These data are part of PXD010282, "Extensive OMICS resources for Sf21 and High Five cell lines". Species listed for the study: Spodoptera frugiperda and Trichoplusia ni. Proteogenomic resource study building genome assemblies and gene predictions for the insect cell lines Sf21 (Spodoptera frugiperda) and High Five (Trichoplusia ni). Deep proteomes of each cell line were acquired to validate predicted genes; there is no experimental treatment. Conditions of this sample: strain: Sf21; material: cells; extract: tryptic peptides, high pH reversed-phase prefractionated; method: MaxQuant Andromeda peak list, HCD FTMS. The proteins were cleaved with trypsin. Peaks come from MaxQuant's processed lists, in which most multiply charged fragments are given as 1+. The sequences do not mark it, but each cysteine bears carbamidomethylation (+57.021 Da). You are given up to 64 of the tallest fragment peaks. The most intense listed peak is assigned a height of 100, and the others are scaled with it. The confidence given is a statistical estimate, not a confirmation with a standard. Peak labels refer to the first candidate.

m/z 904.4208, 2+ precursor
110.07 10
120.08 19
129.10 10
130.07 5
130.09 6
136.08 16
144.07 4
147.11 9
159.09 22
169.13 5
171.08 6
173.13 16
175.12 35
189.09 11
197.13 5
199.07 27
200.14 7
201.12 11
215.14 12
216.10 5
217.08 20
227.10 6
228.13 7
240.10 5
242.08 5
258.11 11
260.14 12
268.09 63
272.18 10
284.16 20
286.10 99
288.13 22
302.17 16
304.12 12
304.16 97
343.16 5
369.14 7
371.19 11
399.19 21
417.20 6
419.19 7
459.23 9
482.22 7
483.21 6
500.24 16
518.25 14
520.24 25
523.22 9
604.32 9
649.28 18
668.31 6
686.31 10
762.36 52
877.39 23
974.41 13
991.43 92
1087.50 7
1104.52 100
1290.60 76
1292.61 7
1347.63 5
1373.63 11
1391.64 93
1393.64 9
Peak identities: 175.12 y1 +R, 304.16 y2 +E, 419.19 y3 +D, 520.24 y4 +T, 649.28 y5 +E, 762.36 y6 +L, 877.39 y7 +D, 991.43 y8 +N, 1104.52 y9 +L, 1290.60 y10 +W, 1391.64 y11 +T, 217.08 b2 +DT, 304.12 b3 +S, 417.20 b4 +I, 518.25 b5 +T, 974.41 y8-NH3, 1087.50 y9-NH3, 1373.63 y11-H2O, 199.07 b2-H2O, 286.10 b3-H2O, 399.19 b4-H2O, 500.24 b5-H2O, 686.31 b6-H2O, 189.09 a2, 173.13 internal-SI-CO, 197.13 internal-IT-H2O, 200.14 internal-LN-CO, 201.12 internal-SI, 215.14 internal-IT, 228.13 internal-LN, 260.14 internal-TW-CO, 284.16 internal-TSI-H2O, 288.13 internal-TW, 302.17 internal-TSI, 343.16 internal-LND, 159.09 immonium W
Candidates:
1. DTSITWLNDLETDER (very strong)
Mods: none
Molecular formula: C76H118N20O31
Theoretical neutral mass: 1806.8272 Da
Precursor mass error: -0.1 ppm
Intensity explained: 79%
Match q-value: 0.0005
Source protein: UDP-glucose:glycoprotein glucosyltransferase (LOC118262403, A0A9R0CUB4)
Protein positions: 462-476
Order taken from the database: D1-T2